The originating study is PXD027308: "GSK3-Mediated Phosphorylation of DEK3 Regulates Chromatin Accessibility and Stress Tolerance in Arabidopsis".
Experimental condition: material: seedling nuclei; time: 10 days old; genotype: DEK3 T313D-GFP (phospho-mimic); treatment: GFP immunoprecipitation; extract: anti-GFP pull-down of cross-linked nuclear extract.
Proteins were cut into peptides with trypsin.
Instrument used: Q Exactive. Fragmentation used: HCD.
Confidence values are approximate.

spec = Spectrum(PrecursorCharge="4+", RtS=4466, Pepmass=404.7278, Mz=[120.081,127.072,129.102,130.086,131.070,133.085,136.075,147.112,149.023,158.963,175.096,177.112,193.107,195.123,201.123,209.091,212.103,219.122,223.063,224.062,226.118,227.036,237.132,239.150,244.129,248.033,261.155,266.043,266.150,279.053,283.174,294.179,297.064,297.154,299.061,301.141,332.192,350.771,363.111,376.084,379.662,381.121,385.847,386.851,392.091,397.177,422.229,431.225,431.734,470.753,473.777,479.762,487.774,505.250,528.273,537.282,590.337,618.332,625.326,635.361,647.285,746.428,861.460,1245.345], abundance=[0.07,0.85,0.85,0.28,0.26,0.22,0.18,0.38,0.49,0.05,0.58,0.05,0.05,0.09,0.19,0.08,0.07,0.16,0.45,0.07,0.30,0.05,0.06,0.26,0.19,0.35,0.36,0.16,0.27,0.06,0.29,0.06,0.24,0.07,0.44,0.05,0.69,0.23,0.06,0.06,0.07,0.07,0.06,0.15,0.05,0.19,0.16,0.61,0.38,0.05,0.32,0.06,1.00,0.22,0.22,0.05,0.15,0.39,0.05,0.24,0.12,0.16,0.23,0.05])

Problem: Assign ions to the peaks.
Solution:
b9(2+) 487.77
y1-H2O 129.10
b3-H2O(2+) 127.07
y3 332.19
b6 618.33
y1 147.11
y2 261.16
y1-NH3 130.09
b8 861.46
b5 505.25
y5-NH3 528.27
y2-NH3 244.13
imm Y 136.08
b8-H2O(2+) 422.23
b7 746.43
a6 590.34
internal PN 212.10
y6-NH3 625.33

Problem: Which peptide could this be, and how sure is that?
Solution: {"GRGAYLKDIPNVANK": "very high"}

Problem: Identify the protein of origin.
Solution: DEK domain-containing chromatin-associated protein 3 (DEK3, Q9SUA1), residues 346 to 360 (other genes whose proteins hold it: 4).

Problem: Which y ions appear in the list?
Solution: y1, y2 and y3.